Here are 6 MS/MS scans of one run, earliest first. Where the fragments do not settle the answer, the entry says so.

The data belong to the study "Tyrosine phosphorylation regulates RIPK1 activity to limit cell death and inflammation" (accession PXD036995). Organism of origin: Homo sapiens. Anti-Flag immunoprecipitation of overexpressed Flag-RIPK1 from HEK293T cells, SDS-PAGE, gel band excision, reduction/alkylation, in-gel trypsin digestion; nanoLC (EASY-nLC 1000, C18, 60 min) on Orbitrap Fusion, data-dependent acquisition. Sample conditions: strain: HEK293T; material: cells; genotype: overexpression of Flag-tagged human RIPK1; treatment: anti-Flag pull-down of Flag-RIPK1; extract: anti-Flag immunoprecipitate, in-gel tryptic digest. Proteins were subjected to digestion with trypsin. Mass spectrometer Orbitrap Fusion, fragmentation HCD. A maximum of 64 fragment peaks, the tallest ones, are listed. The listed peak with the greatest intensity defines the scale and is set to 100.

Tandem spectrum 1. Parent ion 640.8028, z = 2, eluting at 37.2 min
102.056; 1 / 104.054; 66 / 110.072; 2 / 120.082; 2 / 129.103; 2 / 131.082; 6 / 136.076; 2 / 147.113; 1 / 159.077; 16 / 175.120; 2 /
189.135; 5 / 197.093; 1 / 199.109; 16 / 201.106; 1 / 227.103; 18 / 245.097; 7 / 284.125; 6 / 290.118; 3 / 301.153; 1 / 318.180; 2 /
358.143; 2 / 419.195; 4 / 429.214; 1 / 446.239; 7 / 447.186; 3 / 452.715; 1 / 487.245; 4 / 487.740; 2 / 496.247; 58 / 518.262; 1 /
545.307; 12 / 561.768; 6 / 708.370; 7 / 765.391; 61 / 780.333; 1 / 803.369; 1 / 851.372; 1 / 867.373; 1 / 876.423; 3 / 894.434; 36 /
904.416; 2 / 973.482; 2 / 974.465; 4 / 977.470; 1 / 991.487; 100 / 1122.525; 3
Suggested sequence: SAMPEGYVQE[Methyl]R
Confidence: likely, 70%
Runners-up: SAMPEGYVQER[Methyl] [long shot, 20%]
Localization is not certain.
Interpreted peaks for the first candidate:
102.056; 1 immonium E / 104.054; 66 immonium M / 110.072; 2 n/a / 120.082; 2 n/a / 129.103; 2 n/a / 131.082; 6 a2 / 136.076; 2 immonium Y / 147.113; 1 n/a / 159.077; 16 b2 / 175.120; 2 y1 /
189.135; 5 n/a / 197.093; 1 n/a / 199.109; 16 internal-PE-CO / 201.106; 1 n/a / 227.103; 18 internal-PE / 245.097; 7 n/a / 284.125; 6 internal-PEG / 290.118; 3 b3 / 301.153; 1 y2-NH3 / 318.180; 2 y2 /
358.143; 2 internal-MPE / 419.195; 4 n/a / 429.214; 1 y3-NH3 / 446.239; 7 y3 / 447.186; 3 internal-PEGY / 452.715; 1 n/a / 487.245; 4 y8-H2O++ / 487.740; 2 n/a / 496.247; 58 y8++ / 518.262; 1 n/a /
545.307; 12 y4 / 561.768; 6 y9++ / 708.370; 7 y5 / 765.391; 61 y6 / 780.333; 1 n/a / 803.369; 1 n/a / 851.372; 1 n/a / 867.373; 1 n/a / 876.423; 3 y7-H2O / 894.434; 36 y7 /
904.416; 2 n/a / 973.482; 2 y8-H2O / 974.465; 4 y8-NH3 / 977.470; 1 n/a / 991.487; 100 y8 / 1122.525; 3 y9

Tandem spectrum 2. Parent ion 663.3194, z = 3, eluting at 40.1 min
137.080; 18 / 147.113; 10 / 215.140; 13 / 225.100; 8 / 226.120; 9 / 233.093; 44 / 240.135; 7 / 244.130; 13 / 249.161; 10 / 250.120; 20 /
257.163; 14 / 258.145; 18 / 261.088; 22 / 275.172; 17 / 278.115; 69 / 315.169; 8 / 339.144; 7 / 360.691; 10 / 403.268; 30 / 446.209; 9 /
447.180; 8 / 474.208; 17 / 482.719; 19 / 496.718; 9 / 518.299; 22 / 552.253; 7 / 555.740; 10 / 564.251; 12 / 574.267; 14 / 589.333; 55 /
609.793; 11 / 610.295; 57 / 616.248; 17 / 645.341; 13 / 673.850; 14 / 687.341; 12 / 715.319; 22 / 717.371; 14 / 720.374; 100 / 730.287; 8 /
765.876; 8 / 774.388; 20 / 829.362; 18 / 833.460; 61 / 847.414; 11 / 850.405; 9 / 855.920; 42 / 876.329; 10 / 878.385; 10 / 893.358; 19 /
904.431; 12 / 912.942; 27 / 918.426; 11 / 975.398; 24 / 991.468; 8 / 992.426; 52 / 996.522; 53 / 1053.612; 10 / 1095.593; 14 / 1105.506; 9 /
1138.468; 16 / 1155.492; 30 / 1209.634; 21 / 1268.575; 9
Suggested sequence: YNYNSHNVYIMADKQK
Confidence: near certain, 99%
Mods: none
Chemical formula: C88H130N24O27S
Matched intensity: 70%
Termini: one end was not made by the enzyme
Interpreted peaks:
137.080; 18 n/a / 147.113; 10 y1 / 215.140; 13 n/a / 225.100; 8 internal-SH / 226.120; 9 n/a / 233.093; 44 n/a / 240.135; 7 n/a / 244.130; 13 internal-DK / 249.161; 10 n/a / 250.120; 20 a2 /
257.163; 14 y2-H2O / 258.145; 18 y2-NH3 / 261.088; 22 b2-NH3 / 275.172; 17 y2 / 278.115; 69 b2 / 315.169; 8 internal-ADK / 339.144; 7 internal-NSH / 360.691; 10 y6++ / 403.268; 30 y3 / 446.209; 9 internal-MADK /
447.180; 8 b7++ / 474.208; 17 n/a / 482.719; 19 n/a / 496.718; 9 b8++ / 518.299; 22 y4 / 552.253; 7 n/a / 555.740; 10 n/a / 564.251; 12 n/a / 574.267; 14 n/a / 589.333; 55 y5 /
609.793; 11 n/a / 610.295; 57 n/a / 616.248; 17 n/a / 645.341; 13 n/a / 673.850; 14 y11++ / 687.341; 12 n/a / 715.319; 22 n/a / 717.371; 14 y12++ / 720.374; 100 y6 / 730.287; 8 n/a /
765.876; 8 y13-NH3++ / 774.388; 20 y13++ / 829.362; 18 n/a / 833.460; 61 y7 / 847.414; 11 y14-NH3++ / 850.405; 9 n/a / 855.920; 42 y14++ / 876.329; 10 b7-NH3 / 878.385; 10 n/a / 893.358; 19 b7 /
904.431; 12 y15-NH3++ / 912.942; 27 y15++ / 918.426; 11 n/a / 975.398; 24 b8-NH3 / 991.468; 8 n/a / 992.426; 52 b8 / 996.522; 53 y8 / 1053.612; 10 n/a / 1095.593; 14 y9 / 1105.506; 9 n/a /
1138.468; 16 b9-NH3 / 1155.492; 30 b9 / 1209.634; 21 y10 / 1268.575; 9 b10

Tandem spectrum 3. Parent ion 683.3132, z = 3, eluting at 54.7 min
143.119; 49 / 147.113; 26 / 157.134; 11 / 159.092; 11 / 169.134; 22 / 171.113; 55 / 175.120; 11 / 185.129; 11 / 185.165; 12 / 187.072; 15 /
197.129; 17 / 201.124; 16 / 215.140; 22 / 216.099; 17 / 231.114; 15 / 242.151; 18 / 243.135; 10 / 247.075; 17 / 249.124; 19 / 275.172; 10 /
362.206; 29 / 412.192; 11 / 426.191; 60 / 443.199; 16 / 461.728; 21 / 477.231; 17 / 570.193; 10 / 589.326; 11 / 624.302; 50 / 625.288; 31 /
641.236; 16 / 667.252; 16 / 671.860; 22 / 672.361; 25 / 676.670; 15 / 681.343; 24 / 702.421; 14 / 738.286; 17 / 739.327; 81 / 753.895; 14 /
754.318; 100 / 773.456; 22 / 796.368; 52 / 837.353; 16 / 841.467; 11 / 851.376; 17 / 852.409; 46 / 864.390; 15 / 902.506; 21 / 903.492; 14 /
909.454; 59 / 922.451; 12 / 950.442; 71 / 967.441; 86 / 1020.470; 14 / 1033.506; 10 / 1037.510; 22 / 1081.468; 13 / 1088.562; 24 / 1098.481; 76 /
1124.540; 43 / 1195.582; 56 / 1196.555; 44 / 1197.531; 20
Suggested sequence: IAC[Propionamide]HEEPVMDLDFDSQK
Confidence: likely, 70%
Interpreted peaks:
143.119; 49 n/a / 147.113; 26 y1 / 157.134; 11 a2 / 159.092; 11 n/a / 169.134; 22 internal-PV-CO / 171.113; 55 n/a / 175.120; 11 n/a / 185.129; 11 b2 / 185.165; 12 n/a / 187.072; 15 n/a /
197.129; 17 internal-PV / 201.124; 16 n/a / 215.140; 22 n/a / 216.099; 17 internal-SQ / 231.114; 15 n/a / 242.151; 18 n/a / 243.135; 10 n/a / 247.075; 17 internal-MD / 249.124; 19 n/a / 275.172; 10 y2 /
362.206; 29 y3 / 412.192; 11 n/a / 426.191; 60 b7++ / 443.199; 16 internal-PVMD / 461.728; 21 n/a / 477.231; 17 y4 / 570.193; 10 n/a / 589.326; 11 n/a / 624.302; 50 y5 / 625.288; 31 n/a /
641.236; 16 n/a / 667.252; 16 n/a / 671.860; 22 n/a / 672.361; 25 n/a / 676.670; 15 n/a / 681.343; 24 n/a / 702.421; 14 n/a / 738.286; 17 n/a / 739.327; 81 y6 / 753.895; 14 n/a /
754.318; 100 b6 / 773.456; 22 n/a / 796.368; 52 n/a / 837.353; 16 n/a / 841.467; 11 n/a / 851.376; 17 b7 / 852.409; 46 y7 / 864.390; 15 n/a / 902.506; 21 n/a / 903.492; 14 n/a /
909.454; 59 n/a / 922.451; 12 a8 / 950.442; 71 b8 / 967.441; 86 y8 / 1020.470; 14 n/a / 1033.506; 10 n/a / 1037.510; 22 n/a / 1081.468; 13 n/a / 1088.562; 24 n/a / 1098.481; 76 y9 /
1124.540; 43 n/a / 1195.582; 56 n/a / 1196.555; 44 n/a / 1197.531; 20 n/a

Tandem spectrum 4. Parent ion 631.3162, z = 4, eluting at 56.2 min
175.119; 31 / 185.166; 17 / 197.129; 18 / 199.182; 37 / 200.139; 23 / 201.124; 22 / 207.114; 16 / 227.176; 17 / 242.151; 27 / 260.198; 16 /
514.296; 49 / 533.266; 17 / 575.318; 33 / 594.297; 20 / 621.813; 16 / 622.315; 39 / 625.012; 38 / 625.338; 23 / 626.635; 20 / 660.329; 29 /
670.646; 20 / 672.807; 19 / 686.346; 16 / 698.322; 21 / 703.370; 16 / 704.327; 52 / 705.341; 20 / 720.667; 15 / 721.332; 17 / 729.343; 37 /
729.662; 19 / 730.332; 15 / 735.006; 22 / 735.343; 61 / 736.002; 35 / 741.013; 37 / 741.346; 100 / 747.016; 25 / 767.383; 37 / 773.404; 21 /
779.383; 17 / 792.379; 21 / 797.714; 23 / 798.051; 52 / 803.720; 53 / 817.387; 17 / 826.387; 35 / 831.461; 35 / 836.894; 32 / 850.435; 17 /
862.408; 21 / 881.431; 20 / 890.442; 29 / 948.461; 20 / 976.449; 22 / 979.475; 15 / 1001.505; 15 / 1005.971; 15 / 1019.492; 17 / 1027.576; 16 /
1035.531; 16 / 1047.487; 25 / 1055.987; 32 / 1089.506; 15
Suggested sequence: LGIQTDDKGHIIVDEFQNTNVK plus a potassium ion in place of a proton (+37.956 Da), site not determined
Confidence: very likely, 90%
Interpreted peaks:
175.119; 31 n/a / 185.166; 17 n/a / 197.129; 18 n/a / 199.182; 37 n/a / 200.139; 23 n/a / 201.124; 22 n/a / 207.114; 16 n/a / 227.176; 17 n/a / 242.151; 27 n/a / 260.198; 16 n/a /
514.296; 49 n/a / 533.266; 17 b10++ / 575.318; 33 y5 / 594.297; 20 n/a / 621.813; 16 n/a / 622.315; 39 n/a / 625.012; 38 n/a / 625.338; 23 n/a / 626.635; 20 n/a / 660.329; 29 n/a /
670.646; 20 y17+++ / 672.807; 19 y11++ / 686.346; 16 y6-NH3 / 698.322; 21 n/a / 703.370; 16 y6 / 704.327; 52 y18+++ / 705.341; 20 n/a / 720.667; 15 n/a / 721.332; 17 n/a / 729.343; 37 y12++ /
729.662; 19 n/a / 730.332; 15 n/a / 735.006; 22 n/a / 735.343; 61 n/a / 736.002; 35 n/a / 741.013; 37 n/a / 741.346; 100 n/a / 747.016; 25 y19+++ / 767.383; 37 n/a / 773.404; 21 n/a /
779.383; 17 n/a / 792.379; 21 n/a / 797.714; 23 n/a / 798.051; 52 n/a / 803.720; 53 y21+++ / 817.387; 17 y14-H2O++ / 826.387; 35 y14++ / 831.461; 35 n/a / 836.894; 32 b15++ / 850.435; 17 y7 /
862.408; 21 n/a / 881.431; 20 y15-H2O++ / 890.442; 29 y15++ / 948.461; 20 n/a / 976.449; 22 n/a / 979.475; 15 n/a / 1001.505; 15 n/a / 1005.971; 15 n/a / 1019.492; 17 n/a / 1027.576; 16 n/a /
1035.531; 16 n/a / 1047.487; 25 y18-NH3++ / 1055.987; 32 y18++ / 1089.506; 15 n/a

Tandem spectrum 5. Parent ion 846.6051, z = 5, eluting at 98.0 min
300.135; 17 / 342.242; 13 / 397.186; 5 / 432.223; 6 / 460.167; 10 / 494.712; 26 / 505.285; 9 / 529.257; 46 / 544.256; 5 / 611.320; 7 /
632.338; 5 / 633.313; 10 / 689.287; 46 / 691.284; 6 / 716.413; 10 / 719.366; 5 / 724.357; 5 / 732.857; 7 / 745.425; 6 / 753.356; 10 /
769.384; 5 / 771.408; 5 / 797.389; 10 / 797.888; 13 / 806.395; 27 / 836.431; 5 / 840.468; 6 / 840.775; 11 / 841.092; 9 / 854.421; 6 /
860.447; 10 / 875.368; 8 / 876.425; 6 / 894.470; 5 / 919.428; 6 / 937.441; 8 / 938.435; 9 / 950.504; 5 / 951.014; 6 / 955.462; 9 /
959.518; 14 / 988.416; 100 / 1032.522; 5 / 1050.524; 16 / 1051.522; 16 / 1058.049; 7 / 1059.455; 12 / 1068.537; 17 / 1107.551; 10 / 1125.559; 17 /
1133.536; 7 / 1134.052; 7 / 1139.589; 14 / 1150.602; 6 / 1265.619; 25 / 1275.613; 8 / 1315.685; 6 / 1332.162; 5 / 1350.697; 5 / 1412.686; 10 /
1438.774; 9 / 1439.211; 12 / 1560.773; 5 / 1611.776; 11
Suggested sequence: ESVNSHVTTLGPQNFPANDKEPWLVDFFAP[Oxidation]WC[Carbamidomethyl]PPC[Carbamidomethyl]R
Confidence: long shot, 25%
Runners-up: ESVNSHVTTLGPQNFPANDKEPWLVDFFAPW[Oxidation]C[Carbamidomethyl]PPC[Carbamidomethyl]R [long shot, 10%]
Localization is not certain.
Interpreted peaks for the first candidate:
300.135; 17 internal-P[Oxidation]W / 342.242; 13 n/a / 397.186; 5 internal-GPQN / 432.223; 6 n/a / 460.167; 10 internal-P[Oxidation]WC[Carbamidomethyl] / 494.712; 26 y7++ / 505.285; 9 n/a / 529.257; 46 y4 / 544.256; 5 n/a / 611.320; 7 internal-PWLVD /
632.338; 5 n/a / 633.313; 10 n/a / 689.287; 46 y5 / 691.284; 6 n/a / 716.413; 10 n/a / 719.366; 5 n/a / 724.357; 5 n/a / 732.857; 7 b14++ / 745.425; 6 n/a / 753.356; 10 b7 /
769.384; 5 n/a / 771.408; 5 n/a / 797.389; 10 b15-H2O++ / 797.888; 13 b15-NH3++ / 806.395; 27 b15++ / 836.431; 5 n/a / 840.468; 6 n/a / 840.775; 11 n/a / 841.092; 9 n/a / 854.421; 6 n/a /
860.447; 10 n/a / 875.368; 8 y6 / 876.425; 6 n/a / 894.470; 5 n/a / 919.428; 6 n/a / 937.441; 8 b9-H2O / 938.435; 9 n/a / 950.504; 5 n/a / 951.014; 6 n/a / 955.462; 9 n/a /
959.518; 14 n/a / 988.416; 100 y7 / 1032.522; 5 n/a / 1050.524; 16 b10-H2O / 1051.522; 16 b10-H2O M+1 / 1058.049; 7 n/a / 1059.455; 12 y8 / 1068.537; 17 b10 / 1107.551; 10 b11-H2O / 1125.559; 17 b11 /
1133.536; 7 b21++ / 1134.052; 7 n/a / 1139.589; 14 n/a / 1150.602; 6 n/a / 1265.619; 25 n/a / 1275.613; 8 n/a / 1315.685; 6 n/a / 1332.162; 5 n/a / 1350.697; 5 n/a / 1412.686; 10 n/a /
1438.774; 9 n/a / 1439.211; 12 n/a / 1560.773; 5 n/a / 1611.776; 11 b15

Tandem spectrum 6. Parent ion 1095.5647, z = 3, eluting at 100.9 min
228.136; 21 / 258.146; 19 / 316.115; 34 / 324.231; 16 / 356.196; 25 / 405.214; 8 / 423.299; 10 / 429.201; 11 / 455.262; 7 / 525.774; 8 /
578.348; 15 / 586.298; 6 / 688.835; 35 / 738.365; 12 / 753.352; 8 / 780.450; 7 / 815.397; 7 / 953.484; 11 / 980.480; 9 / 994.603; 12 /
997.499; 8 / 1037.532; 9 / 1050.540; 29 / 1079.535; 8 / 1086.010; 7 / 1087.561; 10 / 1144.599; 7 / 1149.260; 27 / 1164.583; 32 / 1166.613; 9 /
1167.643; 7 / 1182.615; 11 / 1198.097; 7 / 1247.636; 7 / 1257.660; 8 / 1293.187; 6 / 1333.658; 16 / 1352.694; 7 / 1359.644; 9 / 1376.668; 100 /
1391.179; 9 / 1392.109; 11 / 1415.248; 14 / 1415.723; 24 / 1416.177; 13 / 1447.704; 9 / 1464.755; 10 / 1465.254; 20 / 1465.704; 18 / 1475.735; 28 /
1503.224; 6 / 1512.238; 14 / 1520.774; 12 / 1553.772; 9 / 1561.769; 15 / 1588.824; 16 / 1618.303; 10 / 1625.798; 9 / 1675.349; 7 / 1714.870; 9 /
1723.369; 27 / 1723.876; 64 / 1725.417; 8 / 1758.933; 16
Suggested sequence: NIQVDEANLLTWQGLIVPDNPPYDKGAFR as its M+1 isotope
Confidence: likely, 65%
Runners-up: NIQVDEANLLTWQ[Deamidated]GLIVPDNPPYDKGAFR [long shot, 25%]
The 1 Da shift has two readings: isotope or deamidation.
Interpreted peaks for the first candidate:
228.136; 21 b2 / 258.146; 19 n/a / 316.115; 34 internal-DEA / 324.231; 16 n/a / 356.196; 25 b3 / 405.214; 8 n/a / 423.299; 10 internal-LIVP / 429.201; 11 n/a / 455.262; 7 b4 / 525.774; 8 y9++ /
578.348; 15 y5 / 586.298; 6 n/a / 688.835; 35 y12++ / 738.365; 12 y13++ / 753.352; 8 b7-NH3 / 780.450; 7 n/a / 815.397; 7 n/a / 953.484; 11 y8 / 980.480; 9 b9-NH3 / 994.603; 12 n/a /
997.499; 8 b9 / 1037.532; 9 n/a / 1050.540; 29 y9 / 1079.535; 8 n/a / 1086.010; 7 n/a / 1087.561; 10 y19++ / 1144.599; 7 n/a / 1149.260; 27 n/a / 1164.583; 32 y10 / 1166.613; 9 n/a /
1167.643; 7 n/a / 1182.615; 11 n/a / 1198.097; 7 n/a / 1247.636; 7 n/a / 1257.660; 8 y22++ / 1293.187; 6 y23++ / 1333.658; 16 n/a / 1352.694; 7 n/a / 1359.644; 9 y12-NH3 / 1376.668; 100 y12 /
1391.179; 9 n/a / 1392.109; 11 n/a / 1415.248; 14 n/a / 1415.723; 24 n/a / 1416.177; 13 n/a / 1447.704; 9 n/a / 1464.755; 10 y26++ / 1465.254; 20 y26++ M+1 / 1465.704; 18 n/a / 1475.735; 28 y13 /
1503.224; 6 n/a / 1512.238; 14 n/a / 1520.774; 12 n/a / 1553.772; 9 n/a / 1561.769; 15 n/a / 1588.824; 16 y14 / 1618.303; 10 n/a / 1625.798; 9 n/a / 1675.349; 7 n/a / 1714.870; 9 n/a /
1723.369; 27 n/a / 1723.876; 64 n/a / 1725.417; 8 n/a / 1758.933; 16 y16